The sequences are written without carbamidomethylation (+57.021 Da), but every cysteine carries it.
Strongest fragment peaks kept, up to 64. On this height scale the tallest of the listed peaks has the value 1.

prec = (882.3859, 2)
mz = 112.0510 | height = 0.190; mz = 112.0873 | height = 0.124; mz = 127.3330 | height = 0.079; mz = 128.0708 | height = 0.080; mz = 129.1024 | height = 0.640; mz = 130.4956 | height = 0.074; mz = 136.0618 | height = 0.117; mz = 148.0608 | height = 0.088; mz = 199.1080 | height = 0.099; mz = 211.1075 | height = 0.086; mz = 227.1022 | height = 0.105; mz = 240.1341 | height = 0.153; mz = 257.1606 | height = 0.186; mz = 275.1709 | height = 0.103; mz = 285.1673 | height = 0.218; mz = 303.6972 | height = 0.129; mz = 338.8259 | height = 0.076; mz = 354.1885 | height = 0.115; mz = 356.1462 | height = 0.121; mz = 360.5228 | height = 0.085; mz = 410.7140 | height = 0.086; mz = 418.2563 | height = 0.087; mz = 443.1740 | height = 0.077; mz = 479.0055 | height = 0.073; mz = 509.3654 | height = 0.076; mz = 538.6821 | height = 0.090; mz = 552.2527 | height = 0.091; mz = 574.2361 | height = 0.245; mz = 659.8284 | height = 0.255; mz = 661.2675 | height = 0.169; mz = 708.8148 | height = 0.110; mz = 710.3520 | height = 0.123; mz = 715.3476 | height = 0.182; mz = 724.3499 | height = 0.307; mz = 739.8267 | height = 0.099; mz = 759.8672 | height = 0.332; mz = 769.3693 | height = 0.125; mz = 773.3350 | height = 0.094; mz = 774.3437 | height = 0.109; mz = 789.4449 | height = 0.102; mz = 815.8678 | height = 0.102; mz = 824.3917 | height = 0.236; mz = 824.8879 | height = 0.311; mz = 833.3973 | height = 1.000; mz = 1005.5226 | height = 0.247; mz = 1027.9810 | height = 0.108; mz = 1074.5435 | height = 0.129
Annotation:
| m/z | ion |
|---|---|
| 148.06 | y1 +E |
| 574.24 | y5 |
| 661.27 | y6 +S |
| 285.17 | b2 +RQ |
| 774.34 | b6 |
| 552.25 | b9²⁺ +LTD |
| 708.81 | b12²⁺ +SPE |
| 773.34 | b13²⁺ +E |
| 354.19 | b3-H3PO4 |
| 789.44 | b7-H3PO4 |
| 1005.52 | b9-H3PO4 |
| 659.83 | b12-H3PO4²⁺ |
| 724.35 | b13-H3PO4²⁺ |
| 759.87 | b14-H3PO4²⁺ |
| 833.40 | precursor-H3PO4²⁺ |
| 199.11 | int. PE-CO |
| 227.10 | int. PE |
| 356.15 | int. PEE |
| 443.17 | int. SPEE |
| 112.09 | imm R-NH3 |
Interpretation: RQS(ph)KGHLTDSPEEAE
Confidence in the match: 95%
Elemental formula: C68H111N22O31P; Precursor error: +2.8 ppm; Bonds covered: 7 of 14; Species: Homo sapiens; Order not shown by the fragments: R1-Q2, S3-H6, L7-D9, P11-E12

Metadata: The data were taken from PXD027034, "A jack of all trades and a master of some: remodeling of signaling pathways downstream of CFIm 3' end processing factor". Sample from Homo sapiens. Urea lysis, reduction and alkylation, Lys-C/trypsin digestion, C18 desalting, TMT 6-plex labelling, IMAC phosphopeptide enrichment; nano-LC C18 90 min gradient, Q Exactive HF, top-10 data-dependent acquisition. The sample: material: cultured cells (cell line). The measurements were made on Q Exactive HF.